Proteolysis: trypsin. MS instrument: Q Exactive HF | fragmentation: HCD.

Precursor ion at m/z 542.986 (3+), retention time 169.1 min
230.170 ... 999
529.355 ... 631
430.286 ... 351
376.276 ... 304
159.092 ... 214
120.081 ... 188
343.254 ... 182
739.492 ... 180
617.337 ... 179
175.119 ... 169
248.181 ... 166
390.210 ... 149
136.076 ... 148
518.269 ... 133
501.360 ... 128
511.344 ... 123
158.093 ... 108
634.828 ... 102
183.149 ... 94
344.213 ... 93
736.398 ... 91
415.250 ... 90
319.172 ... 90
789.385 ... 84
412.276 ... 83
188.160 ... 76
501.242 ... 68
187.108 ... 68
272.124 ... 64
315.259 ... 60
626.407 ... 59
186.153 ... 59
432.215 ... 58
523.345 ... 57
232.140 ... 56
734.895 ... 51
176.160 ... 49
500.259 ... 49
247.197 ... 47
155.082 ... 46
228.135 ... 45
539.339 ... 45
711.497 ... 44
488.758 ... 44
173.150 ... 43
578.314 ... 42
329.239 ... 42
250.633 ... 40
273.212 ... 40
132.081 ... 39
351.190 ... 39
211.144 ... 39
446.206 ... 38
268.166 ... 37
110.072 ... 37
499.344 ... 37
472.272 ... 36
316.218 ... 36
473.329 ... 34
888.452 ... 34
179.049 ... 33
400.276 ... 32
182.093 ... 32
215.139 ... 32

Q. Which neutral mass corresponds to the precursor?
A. Using (m/z − 1.00728) × 3, the mass is 1625.936 Da.

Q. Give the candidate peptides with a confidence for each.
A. (tmt)-ISVPLVGDVQASGR
Estimated probability: 99%
Competing matches: nothing close

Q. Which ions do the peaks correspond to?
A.
175.119	y1
232.140	y2
319.172	y3
390.210	y4
518.269	y5
617.337	y6
789.385	y8
888.452	y9
343.254	b1
430.286	b2
529.355	b3
626.407	b4
739.492	b5
158.093	y1-NH3
500.259	y5-H2O
501.242	y5-NH3
250.633	y5-H2O 2+
412.276	b2-H2O
511.344	b3-H2O
315.259	a1
501.360	a3
711.497	a5
183.149	internal-PL-CO
187.108	internal-SV
211.144	internal-PL
228.135	internal-VQ
272.124	internal-VGD
230.170	intact tag

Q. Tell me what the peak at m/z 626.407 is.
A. What appears at m/z 626.407 is b4, namely the first 4 residues (ISVP), charge 1+.